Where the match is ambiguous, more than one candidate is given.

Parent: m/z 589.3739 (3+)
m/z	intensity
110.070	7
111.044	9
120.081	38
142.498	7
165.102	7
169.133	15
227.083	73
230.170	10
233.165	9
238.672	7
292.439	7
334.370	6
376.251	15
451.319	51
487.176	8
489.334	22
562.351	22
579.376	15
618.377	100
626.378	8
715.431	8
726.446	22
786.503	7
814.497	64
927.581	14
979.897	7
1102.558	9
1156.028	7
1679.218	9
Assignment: [TMTpro]-AIEPVILFQK[TMTpro]
Reliability: secure, 99%
Modified residues: a TMTpro tag on the N-terminus and a TMTpro tag on K10 | Mass error: -0.0 ppm | Bond coverage: 9 of 9 | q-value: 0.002 | Protein: Microtubule-associated protein 1B (Map1b, P15205) | Location: 405-414 | Observed mass: 1765.100 Da | Residues the ladder does not order: none
Annotated peaks: 120.081 (immonium F), 376.251 (b1), 451.319 (y1), 489.334 (b2), 562.351 (y2-NH3), 579.376 (y2), 618.377 (b3), 715.431 (b4), 726.446 (y3), 786.503 (a5), 814.497 (b5), 927.581 (b6)

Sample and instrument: Sample species: Rattus norvegicus. Recorded for this sample: material: primary neurons. The peptides result from digestion with trypsin. Analysis was carried out on Orbitrap Exploris 480. Peaks come from MaxQuant's processed lists, in which most multiply charged fragments are given as 1+.